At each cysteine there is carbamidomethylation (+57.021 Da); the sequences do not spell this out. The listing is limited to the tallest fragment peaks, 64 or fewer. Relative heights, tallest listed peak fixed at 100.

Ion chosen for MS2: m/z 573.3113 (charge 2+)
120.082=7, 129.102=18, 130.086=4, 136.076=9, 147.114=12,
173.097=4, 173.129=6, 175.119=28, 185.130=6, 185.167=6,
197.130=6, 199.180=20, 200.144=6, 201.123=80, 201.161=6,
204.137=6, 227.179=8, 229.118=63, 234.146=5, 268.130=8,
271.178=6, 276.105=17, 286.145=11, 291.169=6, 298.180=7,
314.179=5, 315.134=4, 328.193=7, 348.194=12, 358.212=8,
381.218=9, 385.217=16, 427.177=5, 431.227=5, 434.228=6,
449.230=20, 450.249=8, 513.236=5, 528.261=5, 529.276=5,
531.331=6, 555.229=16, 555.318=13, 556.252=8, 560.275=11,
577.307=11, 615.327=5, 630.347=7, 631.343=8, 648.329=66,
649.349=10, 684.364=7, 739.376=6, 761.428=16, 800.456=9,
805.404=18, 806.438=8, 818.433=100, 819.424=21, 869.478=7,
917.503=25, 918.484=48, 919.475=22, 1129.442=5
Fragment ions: {"y1": 147.114, "y2": 204.137, "y3": 291.169, "y4": 348.194, "y5": 449.230, "y6": 577.307, "y7": 648.329, "y8": 761.428, "y8 2+": 381.218, "y9": 818.433, "y10": 917.503, "b2": 229.118, "b3": 328.193, "b4": 385.217, "y1-H2O": 129.102, "y1-NH3": 130.086, "y5-H2O": 431.227, "y6-NH3": 560.275, "y10-H2O 2+": 450.249, "a2": 201.123, "int. IA": 185.130}
Potential peptides: {"DIVGIAQTGSGK": "high, 99%"}
Modified residues: none | Chemical formula: C48H84N14O18 | Precursor mass error: -0.7 ppm | Backbone bonds with an ion: 10 of 11 | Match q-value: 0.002 | Precursor neutral mass: 1144.608 Da

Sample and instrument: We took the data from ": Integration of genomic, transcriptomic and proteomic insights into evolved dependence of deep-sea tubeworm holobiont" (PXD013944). Experimental condition: organism: Paraescarpia echinospica with endosymbiont; material: trophosome; setting: deep-sea cold seep. Protein digestion was performed with trypsin. The peptides were measured on LTQ Orbitrap.